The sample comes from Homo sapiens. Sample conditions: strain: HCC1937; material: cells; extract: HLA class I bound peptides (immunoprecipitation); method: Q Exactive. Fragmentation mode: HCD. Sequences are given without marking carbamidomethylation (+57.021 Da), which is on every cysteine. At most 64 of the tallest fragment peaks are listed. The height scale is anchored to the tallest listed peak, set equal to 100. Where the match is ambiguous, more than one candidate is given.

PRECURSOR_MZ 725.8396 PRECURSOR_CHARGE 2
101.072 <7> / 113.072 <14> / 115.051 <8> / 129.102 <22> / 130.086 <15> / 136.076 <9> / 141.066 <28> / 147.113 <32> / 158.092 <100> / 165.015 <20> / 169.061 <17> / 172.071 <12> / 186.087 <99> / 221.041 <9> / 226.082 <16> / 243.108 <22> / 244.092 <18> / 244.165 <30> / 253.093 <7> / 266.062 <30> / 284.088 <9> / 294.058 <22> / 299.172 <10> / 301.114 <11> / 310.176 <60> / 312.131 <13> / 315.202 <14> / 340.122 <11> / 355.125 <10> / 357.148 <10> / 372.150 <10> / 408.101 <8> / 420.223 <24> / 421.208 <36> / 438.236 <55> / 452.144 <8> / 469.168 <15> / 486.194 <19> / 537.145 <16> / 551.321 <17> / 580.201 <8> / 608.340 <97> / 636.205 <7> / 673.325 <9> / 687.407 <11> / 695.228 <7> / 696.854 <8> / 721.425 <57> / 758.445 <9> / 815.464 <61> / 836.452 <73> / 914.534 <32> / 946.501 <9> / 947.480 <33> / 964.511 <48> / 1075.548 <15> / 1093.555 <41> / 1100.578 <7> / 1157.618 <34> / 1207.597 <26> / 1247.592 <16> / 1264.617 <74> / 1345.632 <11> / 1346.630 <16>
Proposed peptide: NAGNEQDLGIQYK picked at isotope +1 0.90
PTMs: none | Bond coverage: 11 of 12 | From protein: Catenin alpha-1 (CTNNA1, P35221) | Protein's organism: Homo sapiens | Observed mass: 1449.665 Da (M+1 peak)
Annotation: 101.07 immonium Q, 129.10 y1-H2O, 130.09 y1-NH3, 136.08 immonium Y, 147.11 y1, 158.09 a2, 169.06 b2-NH3, 172.07 int(GN), 186.09 b2, 226.08 b3-NH3, 243.11 b3, 244.09 int(NE), 299.17 int(GIQ), 301.11 int(GNE), 310.18 y2, 340.12 b4-NH3, 357.15 b4, 372.15 int(NEQ), 420.22 y3-H2O, 421.21 y3-NH3, 438.24 y3, 469.17 b5-NH3, 486.19 b5, 551.32 y4, 608.34 y5, 721.43 y6, 836.45 y7, 946.50 y8-H2O, 947.48 y8-NH3, 964.51 y8, 1075.55 y9-H2O, 1093.56 y9, 1207.60 y10, 1247.59 y11-NH3, 1264.62 y11